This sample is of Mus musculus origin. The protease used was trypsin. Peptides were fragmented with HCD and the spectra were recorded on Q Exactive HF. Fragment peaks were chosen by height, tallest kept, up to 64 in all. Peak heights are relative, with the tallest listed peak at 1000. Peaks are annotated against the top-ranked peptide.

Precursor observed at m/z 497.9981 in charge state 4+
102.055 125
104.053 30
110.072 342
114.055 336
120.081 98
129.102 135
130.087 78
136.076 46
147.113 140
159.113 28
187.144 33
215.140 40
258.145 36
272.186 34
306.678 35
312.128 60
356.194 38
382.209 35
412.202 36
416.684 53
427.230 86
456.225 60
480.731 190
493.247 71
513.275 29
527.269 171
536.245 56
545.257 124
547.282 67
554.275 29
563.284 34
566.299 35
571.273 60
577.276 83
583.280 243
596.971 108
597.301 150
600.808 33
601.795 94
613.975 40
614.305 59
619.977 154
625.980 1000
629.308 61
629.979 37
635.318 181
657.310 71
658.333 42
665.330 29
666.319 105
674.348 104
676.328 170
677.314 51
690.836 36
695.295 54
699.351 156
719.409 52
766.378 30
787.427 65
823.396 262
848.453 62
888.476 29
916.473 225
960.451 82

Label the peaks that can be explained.
147.113 [y1] | 547.282 [y4] | 676.328 [y5] | 823.396 [y6] | 412.202 [y6++] | 960.451 [y7] | 480.731 [y7++] | 601.795 [y9++] | 666.319 [y10++] | 766.378 [y12++] | 563.284 [y13+++] | 596.971 [y14+++] | 625.980 [y15+++] | 114.055 [b1] | 129.102 [y1-H2O] | 130.087 [y1-NH3] | 536.245 [y8-H2O++] | 657.310 [y10-H2O++] | 102.055 [immonium E] | 110.072 [immonium H] | 120.081 [immonium F] | 597.301 [y14+++ 13C]

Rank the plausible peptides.
(ac)-ASTRSIELEHFEERDK
Certainty: 0.99

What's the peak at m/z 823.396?
For m/z 823.396, the assignment is y6: the last 6 residues (FEERDK), charge 1+.

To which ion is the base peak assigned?
The m/z 625.980 peak is y15+++, meaning the last 15 residues (STRSIELEHFEERDK), charge 3+.

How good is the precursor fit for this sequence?
The mass error is +1.7 ppm, as the calculated m/z is 497.9973.

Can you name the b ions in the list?
b1.